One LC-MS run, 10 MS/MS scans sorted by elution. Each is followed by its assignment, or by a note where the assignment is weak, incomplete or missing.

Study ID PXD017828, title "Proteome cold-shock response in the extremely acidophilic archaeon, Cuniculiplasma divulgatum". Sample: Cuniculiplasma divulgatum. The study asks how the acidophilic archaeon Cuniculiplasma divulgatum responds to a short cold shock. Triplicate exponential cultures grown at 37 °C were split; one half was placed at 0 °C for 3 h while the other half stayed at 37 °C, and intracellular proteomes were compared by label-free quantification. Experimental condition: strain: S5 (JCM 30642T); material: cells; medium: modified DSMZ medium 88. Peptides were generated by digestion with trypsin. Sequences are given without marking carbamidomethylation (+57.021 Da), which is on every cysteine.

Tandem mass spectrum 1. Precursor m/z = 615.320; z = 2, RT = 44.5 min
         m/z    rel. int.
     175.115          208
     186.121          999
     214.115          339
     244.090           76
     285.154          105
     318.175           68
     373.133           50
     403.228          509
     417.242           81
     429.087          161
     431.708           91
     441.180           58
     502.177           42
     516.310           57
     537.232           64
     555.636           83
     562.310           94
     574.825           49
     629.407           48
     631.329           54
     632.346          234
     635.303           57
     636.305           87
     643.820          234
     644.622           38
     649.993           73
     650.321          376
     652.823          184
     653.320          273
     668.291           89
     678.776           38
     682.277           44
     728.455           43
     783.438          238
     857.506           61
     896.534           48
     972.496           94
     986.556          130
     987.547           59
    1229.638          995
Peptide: DQEEVLVVNGK
Reliability: strong, 90%
Molecular formula: C52H88N14O20; Monoisotopic mass: 1228.6299 Da
Explained peaks: 186.121 -> y2-H2O | 1229.638 -> precursor | 986.556 -> y9 | 417.242 -> y4 | 244.090 -> b2 | 318.175 -> y3 | 857.506 -> y8 | 516.310 -> y5 | 373.133 -> b3 | 629.407 -> y6 | 728.455 -> y7 | 502.177 -> b4

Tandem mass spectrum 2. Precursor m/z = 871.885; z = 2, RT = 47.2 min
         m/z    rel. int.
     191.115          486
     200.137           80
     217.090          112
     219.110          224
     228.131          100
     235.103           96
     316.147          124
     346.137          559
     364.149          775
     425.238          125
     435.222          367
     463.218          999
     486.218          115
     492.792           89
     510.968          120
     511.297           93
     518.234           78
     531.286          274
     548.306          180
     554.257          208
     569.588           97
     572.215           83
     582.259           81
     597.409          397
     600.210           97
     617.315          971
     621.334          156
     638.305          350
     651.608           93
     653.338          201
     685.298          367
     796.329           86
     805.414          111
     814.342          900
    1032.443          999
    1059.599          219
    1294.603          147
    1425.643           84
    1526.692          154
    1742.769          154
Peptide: DTTMTFVEGEDDARR
Reliability: weak, 60%
Explained peaks: 1526.692 -> y13 | 1742.769 -> precursor | 1294.603 -> y11 | 1425.643 -> y12

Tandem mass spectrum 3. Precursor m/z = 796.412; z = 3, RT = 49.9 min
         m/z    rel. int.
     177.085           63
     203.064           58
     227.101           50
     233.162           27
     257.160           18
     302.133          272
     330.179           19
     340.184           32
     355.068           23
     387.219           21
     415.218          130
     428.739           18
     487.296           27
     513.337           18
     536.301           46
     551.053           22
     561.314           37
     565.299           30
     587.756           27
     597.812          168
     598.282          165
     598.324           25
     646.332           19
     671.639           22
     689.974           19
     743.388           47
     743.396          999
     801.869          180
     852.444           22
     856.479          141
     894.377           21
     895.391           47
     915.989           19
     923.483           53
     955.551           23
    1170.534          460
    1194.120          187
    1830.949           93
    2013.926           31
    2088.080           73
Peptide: ADIGSLPGHTTVHEDVLNEVKR
Reliability: weak, 60%
Explained peaks: 1194.120 -> precursor²⁺ | 1830.949 -> y16 | 2088.080 -> y19 | 915.989 -> y16²⁺ | 257.160 -> y4-H2O²⁺

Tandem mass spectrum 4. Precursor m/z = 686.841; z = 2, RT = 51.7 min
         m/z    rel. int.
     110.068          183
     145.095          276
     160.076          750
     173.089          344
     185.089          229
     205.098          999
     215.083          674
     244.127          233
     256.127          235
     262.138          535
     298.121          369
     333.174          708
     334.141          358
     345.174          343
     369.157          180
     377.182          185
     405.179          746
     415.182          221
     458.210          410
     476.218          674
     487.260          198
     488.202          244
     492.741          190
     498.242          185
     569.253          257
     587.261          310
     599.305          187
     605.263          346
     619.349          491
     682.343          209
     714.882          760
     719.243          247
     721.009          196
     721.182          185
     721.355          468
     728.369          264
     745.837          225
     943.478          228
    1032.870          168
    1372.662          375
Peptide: FEIPTHDVMGAR
Reliability: weak, 60%
Explained peaks: 1372.662 -> precursor | 487.260 -> b4

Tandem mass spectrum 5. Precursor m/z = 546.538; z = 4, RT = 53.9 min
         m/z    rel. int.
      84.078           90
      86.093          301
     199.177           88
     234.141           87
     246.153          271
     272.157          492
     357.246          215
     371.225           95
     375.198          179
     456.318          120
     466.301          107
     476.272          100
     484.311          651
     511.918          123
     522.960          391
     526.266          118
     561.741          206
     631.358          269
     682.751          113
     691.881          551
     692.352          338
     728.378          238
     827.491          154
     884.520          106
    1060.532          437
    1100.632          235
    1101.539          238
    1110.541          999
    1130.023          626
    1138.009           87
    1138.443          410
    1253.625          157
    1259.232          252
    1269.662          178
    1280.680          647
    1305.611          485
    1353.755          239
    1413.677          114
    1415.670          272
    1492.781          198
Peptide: EVIVHRPGTEIDYAMISPR
Reliability: weak, 45%
Explained peaks: 728.378 -> precursor³⁺

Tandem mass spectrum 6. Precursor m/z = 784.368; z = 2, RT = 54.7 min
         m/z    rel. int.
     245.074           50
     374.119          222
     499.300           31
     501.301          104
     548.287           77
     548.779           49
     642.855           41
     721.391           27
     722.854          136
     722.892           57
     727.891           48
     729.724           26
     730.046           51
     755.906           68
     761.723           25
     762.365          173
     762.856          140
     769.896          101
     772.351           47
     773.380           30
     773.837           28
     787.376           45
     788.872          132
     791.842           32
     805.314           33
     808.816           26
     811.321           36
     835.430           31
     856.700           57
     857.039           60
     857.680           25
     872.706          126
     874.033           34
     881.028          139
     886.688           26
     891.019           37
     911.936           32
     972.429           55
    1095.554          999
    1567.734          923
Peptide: DEEVPYSPELAYR
Reliability: strong, 90%
Molecular formula: C70H102N16O25; Monoisotopic mass: 1566.7202 Da
Explained peaks: 1095.554 -> y9 | 1567.734 -> precursor | 374.119 -> b3 | 548.287 -> y9²⁺ | 245.074 -> b2 | 835.430 -> y7

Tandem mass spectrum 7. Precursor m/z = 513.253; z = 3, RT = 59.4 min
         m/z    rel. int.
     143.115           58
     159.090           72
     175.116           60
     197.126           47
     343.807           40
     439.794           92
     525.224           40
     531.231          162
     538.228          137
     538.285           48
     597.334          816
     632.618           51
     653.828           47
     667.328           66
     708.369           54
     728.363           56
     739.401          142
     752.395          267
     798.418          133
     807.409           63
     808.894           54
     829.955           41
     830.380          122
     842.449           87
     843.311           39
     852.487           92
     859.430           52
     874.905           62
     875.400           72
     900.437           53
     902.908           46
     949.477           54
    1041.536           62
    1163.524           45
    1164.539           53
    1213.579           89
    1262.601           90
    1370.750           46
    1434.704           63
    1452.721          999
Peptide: FKVFADYEEYVK
Reliability: strong, 90%
Molecular formula: C75H104N14O21; Monoisotopic mass: 1536.7500 Da
Explained peaks: 1262.601 -> y10 | 667.328 -> y5 | 708.369 -> b6 | 538.285 -> y4 | 1163.524 -> y9

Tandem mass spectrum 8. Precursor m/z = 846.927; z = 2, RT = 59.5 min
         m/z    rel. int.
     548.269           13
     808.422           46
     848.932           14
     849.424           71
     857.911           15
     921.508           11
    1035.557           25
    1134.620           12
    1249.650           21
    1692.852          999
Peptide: ISNEDVNIFINTADK
Reliability: strong, 90%
Molecular formula: C73H117N19O27; Monoisotopic mass: 1691.8366 Da
Explained peaks: 1692.852 -> precursor | 808.422 -> y7 | 1035.557 -> y9 | 1249.650 -> y11 | 548.269 -> y5 | 1134.620 -> y10 | 921.508 -> y8

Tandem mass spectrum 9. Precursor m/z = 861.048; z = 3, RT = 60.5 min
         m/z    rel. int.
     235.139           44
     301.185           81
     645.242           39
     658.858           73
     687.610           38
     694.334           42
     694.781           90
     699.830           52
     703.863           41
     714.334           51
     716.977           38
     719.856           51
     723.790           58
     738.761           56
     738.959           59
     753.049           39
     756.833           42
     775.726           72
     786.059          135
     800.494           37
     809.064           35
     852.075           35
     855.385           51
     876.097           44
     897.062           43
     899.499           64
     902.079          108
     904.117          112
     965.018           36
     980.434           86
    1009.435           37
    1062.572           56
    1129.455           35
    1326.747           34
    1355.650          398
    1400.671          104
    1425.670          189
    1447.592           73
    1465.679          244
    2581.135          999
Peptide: VCTHNCEDICVMYDTGGPLAIR
Reliability: weak, 60%
Explained peaks: 694.781 -> b11²⁺ | 899.499 -> y9 | 1062.572 -> y10 | 855.385 -> precursor-NH3³⁺ | 645.242 -> b10²⁺ | 1129.455 -> b9

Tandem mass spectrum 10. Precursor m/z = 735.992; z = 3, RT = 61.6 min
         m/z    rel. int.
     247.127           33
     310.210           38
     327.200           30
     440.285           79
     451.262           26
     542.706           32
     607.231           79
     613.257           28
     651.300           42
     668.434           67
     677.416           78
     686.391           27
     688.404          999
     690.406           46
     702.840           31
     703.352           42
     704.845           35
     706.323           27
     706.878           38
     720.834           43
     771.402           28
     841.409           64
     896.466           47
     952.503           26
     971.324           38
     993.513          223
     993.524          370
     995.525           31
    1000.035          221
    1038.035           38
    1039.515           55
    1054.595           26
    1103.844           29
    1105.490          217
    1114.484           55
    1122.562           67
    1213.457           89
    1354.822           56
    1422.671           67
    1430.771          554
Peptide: ECSFCGTEIEPGTGMVYIR
Reliability: strong, 90%
Molecular formula: C93H144N24O32S3; Monoisotopic mass: 2204.9541 Da
Explained peaks: 993.513 -> y9 | 1213.457 -> b10 | 1122.562 -> y10 | 896.466 -> y8 | 971.324 -> b8 | 451.262 -> y3